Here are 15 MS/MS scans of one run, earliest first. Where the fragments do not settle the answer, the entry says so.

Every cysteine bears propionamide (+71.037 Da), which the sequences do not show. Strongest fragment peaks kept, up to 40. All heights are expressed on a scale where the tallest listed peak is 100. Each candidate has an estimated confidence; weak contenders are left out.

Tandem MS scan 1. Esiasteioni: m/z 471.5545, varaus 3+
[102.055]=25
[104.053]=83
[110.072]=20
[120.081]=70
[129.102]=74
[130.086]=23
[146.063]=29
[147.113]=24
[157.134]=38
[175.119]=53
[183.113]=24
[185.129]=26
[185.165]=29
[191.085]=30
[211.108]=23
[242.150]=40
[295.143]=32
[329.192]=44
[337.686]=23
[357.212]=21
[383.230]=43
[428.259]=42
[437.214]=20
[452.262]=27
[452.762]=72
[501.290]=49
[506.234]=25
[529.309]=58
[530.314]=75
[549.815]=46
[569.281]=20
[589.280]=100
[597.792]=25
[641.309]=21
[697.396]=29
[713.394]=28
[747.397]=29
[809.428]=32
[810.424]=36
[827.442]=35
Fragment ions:
  175.119 y1
  747.397 y6
  569.281 y9++
  597.792 y10++
  641.309 y11++
  589.280 y10-NH3++
  191.085 a2
  357.212 internal DLK
  102.055 Imm-E
  104.053 Imm-M
  120.081 Imm-F
Candidates: {"MSGFNETDDLKR": "strong, 85%"}
PTMs: none | Molecular formula: C58H93N17O22S | Protein's organism: Bos taurus | Order not fixed by the main ion series: F4-E6, T7-K11

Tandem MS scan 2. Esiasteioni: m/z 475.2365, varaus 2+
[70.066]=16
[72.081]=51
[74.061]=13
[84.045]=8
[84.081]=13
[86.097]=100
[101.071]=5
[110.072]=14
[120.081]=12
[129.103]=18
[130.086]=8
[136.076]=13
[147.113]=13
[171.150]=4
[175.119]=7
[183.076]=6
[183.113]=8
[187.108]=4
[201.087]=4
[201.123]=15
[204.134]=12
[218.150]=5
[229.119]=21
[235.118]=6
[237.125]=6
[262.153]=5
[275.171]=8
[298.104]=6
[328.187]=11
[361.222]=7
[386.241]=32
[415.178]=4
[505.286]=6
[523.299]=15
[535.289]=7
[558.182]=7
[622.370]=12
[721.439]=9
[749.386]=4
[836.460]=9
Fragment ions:
  147.113 y1
  204.134 y2
  275.171 y3
  535.289 y5
  749.386 y7
  201.087 b2
  415.178 b4
  129.103 y1-H2O
  130.086 y1-NH3
  187.108 y2-NH3
  183.076 b2-H2O
  298.104 b3-H2O
  72.081 Imm-V
  74.061 Imm-T
  84.081 Imm-K-NH3
  86.097 Imm-L/I
Candidates: {"[Formyl]-ATDVM[Oxidation]IAGK": "strong, 85%"}
PTMs: formylation on the N-terminus and oxidation on M5 | Molecular formula: C39H68N10O15S | Protein's organism: Bos taurus | Order not fixed by the main ion series: A1-T2, D3-V4, M5-I6

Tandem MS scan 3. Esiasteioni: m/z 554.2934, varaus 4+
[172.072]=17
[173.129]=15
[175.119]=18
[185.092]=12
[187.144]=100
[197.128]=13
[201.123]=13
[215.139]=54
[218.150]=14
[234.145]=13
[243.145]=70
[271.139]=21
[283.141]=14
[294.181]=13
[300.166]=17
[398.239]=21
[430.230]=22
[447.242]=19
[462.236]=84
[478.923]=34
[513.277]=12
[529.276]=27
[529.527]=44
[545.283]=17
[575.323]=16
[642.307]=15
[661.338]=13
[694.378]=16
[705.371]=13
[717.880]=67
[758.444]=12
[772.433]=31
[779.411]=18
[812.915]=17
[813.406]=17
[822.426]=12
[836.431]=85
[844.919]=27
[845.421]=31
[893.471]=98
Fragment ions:
  175.119 y1
  758.444 y6
  844.919 y15++
  705.371 y19+++
  529.276 y19++++
  197.128 b2
  812.915 y15-CH4SO++
  529.527 y19++++ 13C
  845.421 y15++ 13C
Candidates: {"VPSIKPNAGEESVM[Oxidation]NLDKLR via the M+1 peak": "very weak, 30%", "VPSIKPN[Deamidated]AGEESVM[Oxidation]NLDKLR": "very weak, 5%"}
The 1 Da shift has two readings: isotope or deamidation.

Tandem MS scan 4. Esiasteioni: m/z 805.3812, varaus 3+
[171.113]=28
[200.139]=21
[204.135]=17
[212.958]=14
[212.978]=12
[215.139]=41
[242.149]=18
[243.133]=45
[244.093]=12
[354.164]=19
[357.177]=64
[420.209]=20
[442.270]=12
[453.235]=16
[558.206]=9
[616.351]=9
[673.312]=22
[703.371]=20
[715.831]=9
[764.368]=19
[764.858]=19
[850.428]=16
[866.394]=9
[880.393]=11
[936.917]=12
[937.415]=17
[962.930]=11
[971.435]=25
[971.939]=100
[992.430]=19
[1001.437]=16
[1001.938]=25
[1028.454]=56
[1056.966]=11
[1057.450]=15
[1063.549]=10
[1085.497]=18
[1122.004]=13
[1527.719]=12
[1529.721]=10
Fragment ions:
  616.351 y5
  703.371 y6
  850.428 y7
  1063.549 y9
  715.831 y12++
  1527.719 y13
  764.368 y13++
  936.917 y16++
  1001.437 y17++
  1122.004 y19++
  171.113 b2
  992.430 y17-H2O++
  1056.966 y18-NH3++
  937.415 y16++ 13C
  1001.938 y17++ 13C
Candidates: {"AVLQENGCPHDDNVFSQAELR via the M+1 peak": "strong, 90%"}
PTMs: only the fixed ones | Molecular formula: C101H157N31O36S | Protein's organism: Bos taurus | Order not fixed by the main ion series: A1-V2, L3-Q4, N6-C8, H10-D12, N13-V14, Q17-R21

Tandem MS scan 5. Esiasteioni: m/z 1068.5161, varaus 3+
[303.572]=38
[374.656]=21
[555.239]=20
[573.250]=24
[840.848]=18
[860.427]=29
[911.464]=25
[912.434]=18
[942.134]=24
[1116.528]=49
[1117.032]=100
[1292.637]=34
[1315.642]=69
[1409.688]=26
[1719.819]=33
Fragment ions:
  1292.637 y11
  1719.819 y16
  860.427 y16++
  1116.528 y22++
  1315.642 y26++
  573.250 b6
  555.239 b6-H2O
  1117.032 y22++ 13C
Candidates: {"EGLSGEPLSTPSGAAEPTAGTPDDKLDADYIK via the M+1 peak": "weak, 60%"}

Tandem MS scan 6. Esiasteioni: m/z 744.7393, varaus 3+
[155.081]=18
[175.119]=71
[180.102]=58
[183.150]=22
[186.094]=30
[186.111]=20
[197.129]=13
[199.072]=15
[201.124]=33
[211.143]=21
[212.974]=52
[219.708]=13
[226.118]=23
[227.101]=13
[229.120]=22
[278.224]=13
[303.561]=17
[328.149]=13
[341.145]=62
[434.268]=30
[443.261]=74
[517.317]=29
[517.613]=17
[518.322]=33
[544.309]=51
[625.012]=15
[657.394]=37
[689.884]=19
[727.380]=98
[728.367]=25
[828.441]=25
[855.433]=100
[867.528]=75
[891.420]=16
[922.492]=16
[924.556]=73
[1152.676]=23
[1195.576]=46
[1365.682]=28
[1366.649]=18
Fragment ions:
  443.261 y4
  544.309 y5
  657.394 y6
  867.528 y8
  434.268 y8++
  924.556 y9
  1152.676 y11
  727.380 b7
  855.433 b8
  1195.576 b12
  1365.682 b14
  201.124 y2-NH3
  155.081 internal PG
  183.150 internal PL-CO
  211.143 internal PL
  226.118 internal QP
  229.120 internal DL
  341.145 internal DQP
Candidates: {"LRVN[Deamidated]AGDQPGADLGPLITPQAK": "moderate, 80%"}

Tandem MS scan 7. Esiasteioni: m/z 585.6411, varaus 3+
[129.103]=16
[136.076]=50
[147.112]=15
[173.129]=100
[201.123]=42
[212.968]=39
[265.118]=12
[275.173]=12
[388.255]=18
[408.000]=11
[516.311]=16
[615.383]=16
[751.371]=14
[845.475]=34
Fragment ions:
  147.112 y1
  275.173 y2
  388.255 y3
  516.311 y4
  615.383 y5
  845.475 y7
  201.123 b2
  129.103 y1-H2O
  173.129 a2
  136.076 Imm-Y
Candidates: {"SLYEGLVM[Oxidation]TEVQIQK via the M+1 peak": "very strong, 99%"}
PTMs: oxidation on M8 | Molecular formula: C77H128N18O26S | Protein's organism: Bos taurus | Order not fixed by the main ion series: S1-L2, Y3-M8, T9-E10

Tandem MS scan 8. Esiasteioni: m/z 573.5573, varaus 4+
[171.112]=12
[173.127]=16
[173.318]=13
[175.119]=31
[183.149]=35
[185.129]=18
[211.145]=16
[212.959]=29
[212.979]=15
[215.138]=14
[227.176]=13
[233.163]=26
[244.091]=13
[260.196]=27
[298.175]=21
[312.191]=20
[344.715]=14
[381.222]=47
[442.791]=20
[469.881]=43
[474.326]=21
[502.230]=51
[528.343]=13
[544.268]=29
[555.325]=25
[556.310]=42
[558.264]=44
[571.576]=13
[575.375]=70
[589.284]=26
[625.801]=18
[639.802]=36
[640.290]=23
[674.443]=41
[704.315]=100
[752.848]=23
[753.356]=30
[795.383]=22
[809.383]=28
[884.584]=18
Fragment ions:
  260.196 y2
  474.326 y4
  575.375 y5
  674.443 y6
  884.584 y8
  442.791 y8++
  558.264 b9++
  639.802 b10++
  704.315 b11++
  469.881 b11+++
  752.848 b12++
  502.230 b12+++
  809.383 b13++
  183.149 internal PI-CO
  211.145 internal PI
  215.138 internal TL
  227.176 internal LI
  753.356 internal PIEEFH
Candidates: {"PPIEEFHQHYEPLVTTLIK": "strong, 90%"}
PTMs: none | Molecular formula: C108H163N25O30 | Protein's organism: Bos taurus | Order not fixed by the main ion series: P1-H9, T16-L17, I18-K19

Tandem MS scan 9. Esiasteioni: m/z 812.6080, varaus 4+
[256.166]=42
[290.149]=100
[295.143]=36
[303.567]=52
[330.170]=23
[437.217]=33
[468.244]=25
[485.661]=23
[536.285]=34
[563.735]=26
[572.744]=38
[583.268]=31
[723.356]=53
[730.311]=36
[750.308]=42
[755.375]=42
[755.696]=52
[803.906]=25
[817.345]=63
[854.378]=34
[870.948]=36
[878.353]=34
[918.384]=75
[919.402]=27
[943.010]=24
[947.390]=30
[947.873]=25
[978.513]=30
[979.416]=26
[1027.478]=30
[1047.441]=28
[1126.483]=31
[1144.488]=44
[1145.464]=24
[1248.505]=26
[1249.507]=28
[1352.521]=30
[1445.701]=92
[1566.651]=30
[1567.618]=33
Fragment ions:
  468.244 y4
  583.268 y5
  730.311 y6
  817.345 y7
  918.384 y8
  1047.441 y9
  1144.488 y10
  572.744 y10++
  947.390 y16++
  1126.483 y19++
  1248.505 y21++
  290.149 b3
  437.217 b4
  536.285 b5
  563.735 y10-H2O++
  750.308 y13-H2O++
  295.143 internal FF
Candidates: {"AAFFVTLDETEQGYREEDPETSM[Oxidation]DSYAK via the M+2 peak": "strong, 90%"}
PTMs: oxidation on M23 | Molecular formula: C140H205N33O54S | Protein's organism: Bos taurus | Order not fixed by the main ion series: A1-F3, T6-L7, D8-E9, T10-Q12, G13-D18, S25-K28

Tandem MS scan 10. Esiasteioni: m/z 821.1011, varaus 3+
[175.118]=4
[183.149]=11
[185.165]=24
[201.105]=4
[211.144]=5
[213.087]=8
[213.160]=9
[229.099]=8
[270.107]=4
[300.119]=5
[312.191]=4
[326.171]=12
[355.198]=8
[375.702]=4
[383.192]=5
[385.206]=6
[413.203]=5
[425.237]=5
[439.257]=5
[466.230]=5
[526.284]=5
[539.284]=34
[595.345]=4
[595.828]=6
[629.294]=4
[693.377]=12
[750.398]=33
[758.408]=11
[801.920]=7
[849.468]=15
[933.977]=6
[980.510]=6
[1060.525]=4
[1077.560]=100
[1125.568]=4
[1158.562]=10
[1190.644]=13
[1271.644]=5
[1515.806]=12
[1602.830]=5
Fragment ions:
  175.118 y1
  693.377 y6
  750.398 y7
  375.702 y7++
  849.468 y8
  425.237 y8++
  980.510 y9
  1077.560 y10
  539.284 y10++
  1190.644 y11
  595.828 y11++
  1515.806 y14
  758.408 y14++
  1602.830 y15
  801.920 y15++
  933.977 y17++
  213.160 b2
  385.206 b4
  595.345 b6
  1158.562 b11
  1271.644 b12
  1060.525 y10-NH3
  185.165 a2
  183.149 internal PI-CO
  201.105 internal PM-CO
  211.144 internal PI
  213.087 internal PD
  229.099 internal PM
  270.107 internal N[Deamidated]GP
  300.119 internal SPD
  312.191 internal PIT
  326.171 internal PDI
  383.192 internal N[Deamidated]GPI
  413.203 internal SPDI
  439.257 internal PDIL
Candidates: {"IVN[Deamidated]GPITYSPDILPMVGPHQGVR": "strong, 95%"}
PTMs: deamidation on N3 | Molecular formula: C111H177N29O32S | Protein's organism: Bos taurus | Order not fixed by the main ion series: I1-V2, N3-G4, P5-I6, T7-Y8, P10-D11, P18-V22

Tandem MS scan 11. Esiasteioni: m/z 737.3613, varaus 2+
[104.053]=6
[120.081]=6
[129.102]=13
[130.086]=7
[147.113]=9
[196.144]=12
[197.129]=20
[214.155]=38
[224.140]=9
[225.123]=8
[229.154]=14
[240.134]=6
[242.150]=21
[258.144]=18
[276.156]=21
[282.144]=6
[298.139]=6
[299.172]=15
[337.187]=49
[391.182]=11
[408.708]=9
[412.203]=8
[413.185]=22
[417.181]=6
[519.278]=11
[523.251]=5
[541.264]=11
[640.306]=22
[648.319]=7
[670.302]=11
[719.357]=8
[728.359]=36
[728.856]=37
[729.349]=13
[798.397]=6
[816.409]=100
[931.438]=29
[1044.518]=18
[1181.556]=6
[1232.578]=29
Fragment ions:
  147.113 y1
  276.156 y2
  391.182 y3
  519.278 y4
  648.319 y5
  719.357 y6
  816.409 y7
  408.708 y7++
  931.438 y8
  1044.518 y9
  1232.578 y11
  242.150 b2
  299.172 b3
  129.102 y1-H2O
  130.086 y1-NH3
  258.144 y2-H2O
  798.397 y7-H2O
  224.140 b2-H2O
  225.123 b2-NH3
  282.144 b3-NH3
  412.203 b4-H2O
  413.185 b4-NH3
  640.306 b6-H2O
  1181.556 b11-NH3
  214.155 a2
  728.359 precursor-H2O++
  728.856 precursor-NH3++
  298.139 internal PAE
  417.181 internal GMLD
  541.264 internal PAEKD
  670.302 internal PAEKDE
  104.053 Imm-M
Candidates: {"QLGMLDPAEKDEK": "very strong, 99%"}
PTMs: none | Molecular formula: C62H104N16O23S | Order not fixed by the main ion series: Q1-L2

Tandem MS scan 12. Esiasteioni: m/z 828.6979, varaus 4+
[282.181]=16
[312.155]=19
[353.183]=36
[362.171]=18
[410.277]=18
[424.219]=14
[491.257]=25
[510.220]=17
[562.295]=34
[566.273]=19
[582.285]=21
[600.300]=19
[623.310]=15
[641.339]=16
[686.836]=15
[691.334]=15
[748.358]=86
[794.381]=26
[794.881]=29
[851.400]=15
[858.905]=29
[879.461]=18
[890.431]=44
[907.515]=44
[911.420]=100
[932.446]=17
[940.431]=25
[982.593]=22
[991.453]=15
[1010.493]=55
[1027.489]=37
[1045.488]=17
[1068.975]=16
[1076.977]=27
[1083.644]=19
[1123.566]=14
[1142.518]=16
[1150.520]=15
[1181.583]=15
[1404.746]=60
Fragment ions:
  491.257 y4
  562.295 y5
  691.334 y6
  748.358 y7
  911.420 y8
  1010.493 y9
  1123.566 y10
  1404.746 y13
  907.515 y17++
  510.220 b5-NH3
  623.310 b6-NH3
  282.181 internal PAL
  312.155 internal PVD
  410.277 internal PALK
Candidates: {"QSPVDIDTKAVVQDPALKPLALVYGEATSQR via the M+2 peak": "strong, 85%"}
PTMs: none | Molecular formula: C146H241N39O48 | Protein's organism: Bos taurus | Order not fixed by the main ion series: Q1-D14, P15-K18, P19-A21, T28-R31

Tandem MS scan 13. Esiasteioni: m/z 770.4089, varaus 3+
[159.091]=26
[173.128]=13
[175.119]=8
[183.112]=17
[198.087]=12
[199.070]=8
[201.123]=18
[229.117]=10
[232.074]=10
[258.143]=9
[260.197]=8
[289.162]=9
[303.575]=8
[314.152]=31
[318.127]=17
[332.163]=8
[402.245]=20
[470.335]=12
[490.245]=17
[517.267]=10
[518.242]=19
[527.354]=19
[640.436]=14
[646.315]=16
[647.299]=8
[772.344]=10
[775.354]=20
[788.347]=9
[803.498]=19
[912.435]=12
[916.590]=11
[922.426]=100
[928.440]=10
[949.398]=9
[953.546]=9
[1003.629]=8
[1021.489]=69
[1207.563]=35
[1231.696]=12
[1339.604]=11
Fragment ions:
  260.197 y2
  470.335 y4
  527.354 y5
  640.436 y6
  803.498 y7
  916.590 y8
  1003.629 y9
  1231.696 y11
  232.074 b2
Candidates: {"GCASTGVIMSVNNSLYLGPILK via the M+1 peak": "strong, 90%"}
PTMs: only the fixed ones | Molecular formula: C101H170N26O31S2 | Protein's organism: Bos taurus | Order not fixed by the main ion series: G1-C2, A3-V11, P19-I20, L21-K22

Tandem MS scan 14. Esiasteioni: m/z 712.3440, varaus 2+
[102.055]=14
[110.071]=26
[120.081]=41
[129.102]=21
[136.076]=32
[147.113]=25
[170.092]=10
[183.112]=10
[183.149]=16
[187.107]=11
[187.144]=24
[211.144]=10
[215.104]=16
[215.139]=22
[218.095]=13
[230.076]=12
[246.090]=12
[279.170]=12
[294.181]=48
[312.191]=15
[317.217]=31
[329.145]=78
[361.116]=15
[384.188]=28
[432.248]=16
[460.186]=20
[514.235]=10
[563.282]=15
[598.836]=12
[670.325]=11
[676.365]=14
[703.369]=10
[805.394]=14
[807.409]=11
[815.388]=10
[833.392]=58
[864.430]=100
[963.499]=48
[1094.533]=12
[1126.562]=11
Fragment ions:
  147.113 y1
  317.217 y3
  432.248 y4
  563.282 y5
  676.365 y6
  807.409 y7
  864.430 y8
  963.499 y9
  1094.533 y10
  215.104 b2
  329.145 b3
  460.186 b4
  129.102 y1-H2O
  187.107 a2
  218.095 internal NM-CO
  230.076 internal DN
  246.090 internal NM
  361.116 internal DNM
Candidates: {"VDNMVGMLMDGLK via the M+1 peak": "very strong, 99%"}
PTMs: none | Molecular formula: C59H103N15O19S3 | Protein's organism: Bos taurus | Order not fixed by the main ion series: V1-D2, G11-L12

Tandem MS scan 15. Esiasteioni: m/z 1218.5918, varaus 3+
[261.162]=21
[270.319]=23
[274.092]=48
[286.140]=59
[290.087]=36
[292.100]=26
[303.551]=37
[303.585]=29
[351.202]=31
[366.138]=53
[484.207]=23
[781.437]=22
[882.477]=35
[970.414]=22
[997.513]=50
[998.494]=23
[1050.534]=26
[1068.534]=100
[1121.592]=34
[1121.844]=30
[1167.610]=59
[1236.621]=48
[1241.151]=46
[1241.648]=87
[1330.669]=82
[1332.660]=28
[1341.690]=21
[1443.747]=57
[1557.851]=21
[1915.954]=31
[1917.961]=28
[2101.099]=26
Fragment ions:
  781.437 y6
  882.477 y7
  997.513 y8
  1068.534 y9
  1167.610 y10
  1330.669 y11
  1443.747 y12
  1915.954 y16
  1050.534 y18++
  1241.151 y22++
  1341.690 y24++
  286.140 b3
  970.414 b9
  261.162 y4-NH3++
  1332.660 y24-H2O++
  1241.648 y22++ 13C
Candidates: {"DGIFSESSFNSPQGVAIMNNIIYVADTENHLIR via the M+2 peak": "moderate, 70%", "DGIFSESSFN[Deamidated]SPQGVAIMNNIIYVADTENHLIR via the M+1 peak": "very weak, 10%"}
The 1 Da shift has two readings: isotope or deamidation.
Protein's organism: Bos taurus

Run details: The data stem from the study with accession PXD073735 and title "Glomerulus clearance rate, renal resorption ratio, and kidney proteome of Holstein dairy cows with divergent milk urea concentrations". The sample was taken from Bos taurus. Kidney cortex and medulla powder was lysed, separated by SDS-PAGE, and each lane cut into 10 slices for in-gel trypsin digestion. Peptides were run on EASY-nLC 1200 C18 nanoLC with a Q Exactive HF Orbitrap; slice data merged per animal. Conditions of this sample: strain: German Holstein; material: kidney cortex and medulla; medium: total mixed ration, 15% crude protein. Proteolysis was carried out with trypsin. The mass spectrometer was Q Exactive HF.